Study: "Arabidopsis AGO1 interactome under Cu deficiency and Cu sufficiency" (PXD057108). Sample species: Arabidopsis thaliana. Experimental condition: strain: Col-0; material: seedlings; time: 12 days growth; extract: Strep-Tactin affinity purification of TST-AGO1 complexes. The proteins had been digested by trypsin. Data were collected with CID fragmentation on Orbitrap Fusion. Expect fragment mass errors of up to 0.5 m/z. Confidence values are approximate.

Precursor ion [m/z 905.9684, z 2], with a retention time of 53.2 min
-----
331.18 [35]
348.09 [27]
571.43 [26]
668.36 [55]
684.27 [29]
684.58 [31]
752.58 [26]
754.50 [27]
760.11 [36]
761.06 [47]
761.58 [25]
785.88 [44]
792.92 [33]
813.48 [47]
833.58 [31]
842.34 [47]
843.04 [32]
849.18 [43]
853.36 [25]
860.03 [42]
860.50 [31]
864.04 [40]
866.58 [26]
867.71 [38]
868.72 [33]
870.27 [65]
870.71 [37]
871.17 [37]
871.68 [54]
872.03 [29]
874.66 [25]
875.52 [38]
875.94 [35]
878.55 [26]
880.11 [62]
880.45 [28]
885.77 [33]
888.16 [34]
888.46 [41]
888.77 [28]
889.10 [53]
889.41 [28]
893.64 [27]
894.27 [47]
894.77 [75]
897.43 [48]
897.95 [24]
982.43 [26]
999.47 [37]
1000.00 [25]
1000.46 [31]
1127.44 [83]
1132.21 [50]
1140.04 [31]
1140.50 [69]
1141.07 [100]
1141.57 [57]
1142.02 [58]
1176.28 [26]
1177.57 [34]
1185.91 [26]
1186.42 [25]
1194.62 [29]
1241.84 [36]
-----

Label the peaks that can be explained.
b5 (571.43); b6 (684.58); y7-NH3 (853.36); y7 (870.27); y8-NH3 (982.43); y8 (999.47); y9 (1127.44)

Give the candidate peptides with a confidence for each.
* KITDIIKEEEASFC[Carbamidomethyl]K (0.99)